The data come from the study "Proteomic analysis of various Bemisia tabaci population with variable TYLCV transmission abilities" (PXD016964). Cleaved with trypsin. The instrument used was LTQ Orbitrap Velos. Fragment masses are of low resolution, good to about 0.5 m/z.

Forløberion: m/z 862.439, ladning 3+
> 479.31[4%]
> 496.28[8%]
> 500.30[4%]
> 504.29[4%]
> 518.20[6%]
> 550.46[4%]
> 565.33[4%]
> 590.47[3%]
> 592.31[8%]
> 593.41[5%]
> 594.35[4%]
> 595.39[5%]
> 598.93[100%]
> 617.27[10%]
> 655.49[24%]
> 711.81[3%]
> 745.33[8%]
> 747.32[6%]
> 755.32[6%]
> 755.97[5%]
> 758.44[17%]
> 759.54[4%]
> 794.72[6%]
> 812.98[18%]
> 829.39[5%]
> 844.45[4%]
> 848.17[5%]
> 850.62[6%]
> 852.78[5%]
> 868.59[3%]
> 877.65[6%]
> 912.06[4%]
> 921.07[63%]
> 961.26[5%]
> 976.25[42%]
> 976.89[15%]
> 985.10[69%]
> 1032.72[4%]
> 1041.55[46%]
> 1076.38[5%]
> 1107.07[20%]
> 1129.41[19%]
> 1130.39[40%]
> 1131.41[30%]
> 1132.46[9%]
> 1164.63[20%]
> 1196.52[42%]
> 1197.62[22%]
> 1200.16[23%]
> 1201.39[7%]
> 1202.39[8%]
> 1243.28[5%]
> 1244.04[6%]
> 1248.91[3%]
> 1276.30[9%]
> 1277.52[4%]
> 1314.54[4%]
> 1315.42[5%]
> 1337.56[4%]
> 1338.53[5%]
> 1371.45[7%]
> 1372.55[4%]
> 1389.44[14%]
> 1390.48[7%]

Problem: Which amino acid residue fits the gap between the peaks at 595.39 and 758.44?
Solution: Measured gap 163.05 versus residue mass 163.06: a match to tyrosine (Y).

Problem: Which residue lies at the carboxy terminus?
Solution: Arginine (R).

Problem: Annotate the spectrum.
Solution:
496.28 y4
595.39 y5
758.44 y6
1196.52 y10
598.93 y10²⁺
655.49 y11²⁺
711.81 y12²⁺
755.32 y13²⁺
812.98 y14²⁺
877.65 y15²⁺
921.07 y16²⁺
985.10 y17²⁺
1041.55 y18²⁺
1107.07 y19²⁺
1164.63 y20²⁺
1200.16 y21²⁺
504.29 b5
617.27 b6
745.33 b7
961.26 b9
1076.38 b10
1276.30 b12
1389.44 b13
759.54 y6+i
1197.62 y10+i
1390.48 b13+i

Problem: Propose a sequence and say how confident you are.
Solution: VSADMIQSEDSLIPNQVYVALHR
Assignment confidence: 99%
Next best: n/a

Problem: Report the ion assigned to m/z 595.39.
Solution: The annotation at m/z 595.39 is y5, which stands for the last 5 residues (VALHR), charge 1+.

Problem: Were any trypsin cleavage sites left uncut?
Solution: Count: 0.

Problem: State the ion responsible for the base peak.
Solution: The peak at m/z 598.93 is assigned to y10²⁺, which represents the last 10 residues (PNQVYVALHR), charge 2+.